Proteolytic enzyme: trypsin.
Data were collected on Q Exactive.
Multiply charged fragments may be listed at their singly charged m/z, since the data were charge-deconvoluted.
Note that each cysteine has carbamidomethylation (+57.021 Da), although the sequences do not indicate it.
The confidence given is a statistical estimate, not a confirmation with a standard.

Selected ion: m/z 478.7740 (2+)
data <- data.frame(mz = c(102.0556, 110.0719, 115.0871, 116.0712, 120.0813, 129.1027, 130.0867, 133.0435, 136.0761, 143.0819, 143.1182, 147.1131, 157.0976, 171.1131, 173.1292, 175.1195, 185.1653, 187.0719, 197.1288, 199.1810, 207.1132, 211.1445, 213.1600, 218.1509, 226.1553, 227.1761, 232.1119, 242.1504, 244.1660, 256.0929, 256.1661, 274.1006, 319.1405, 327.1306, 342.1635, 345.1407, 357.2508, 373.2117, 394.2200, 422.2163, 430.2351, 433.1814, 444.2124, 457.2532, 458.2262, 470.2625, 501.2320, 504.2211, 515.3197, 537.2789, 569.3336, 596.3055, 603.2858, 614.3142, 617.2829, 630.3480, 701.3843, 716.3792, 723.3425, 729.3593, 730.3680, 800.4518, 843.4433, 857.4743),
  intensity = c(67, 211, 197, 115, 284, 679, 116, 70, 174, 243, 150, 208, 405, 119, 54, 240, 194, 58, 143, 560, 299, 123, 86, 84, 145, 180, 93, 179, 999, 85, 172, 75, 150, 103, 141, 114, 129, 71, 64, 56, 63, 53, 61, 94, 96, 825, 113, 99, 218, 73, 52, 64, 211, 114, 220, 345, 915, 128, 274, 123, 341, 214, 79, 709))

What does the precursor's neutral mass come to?
By the relation M = (m/z − 1.00728) × 2, M is 955.533 Da.

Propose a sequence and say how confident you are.
1) VGVADSALPK (prob. 99%)

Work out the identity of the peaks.
m/z 147.1131: y1
m/z 244.1660: y2
m/z 357.2508: y3
m/z 515.3197: y5
m/z 630.3480: y6
m/z 701.3843: y7
m/z 800.4518: y8
m/z 857.4743: y9
m/z 157.0976: b2
m/z 256.1661: b3
m/z 130.0867: y1-17
m/z 226.1553: y2-18
m/z 129.1027: a2
m/z 470.2625: precursor-17^2
m/z 143.1182: internal-VA-28
m/z 171.1131: internal-VA
m/z 187.0719: internal-AD
m/z 211.1445: internal-LP
m/z 345.1407: internal-ADSA

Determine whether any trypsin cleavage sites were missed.
There are none.

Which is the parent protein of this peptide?
Uncharacterized protein (Tb11.18.0015, Q386U8), residues 181 to 190.

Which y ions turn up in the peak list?
y1, y2, y3, y5, y6, y7, y8 and y9.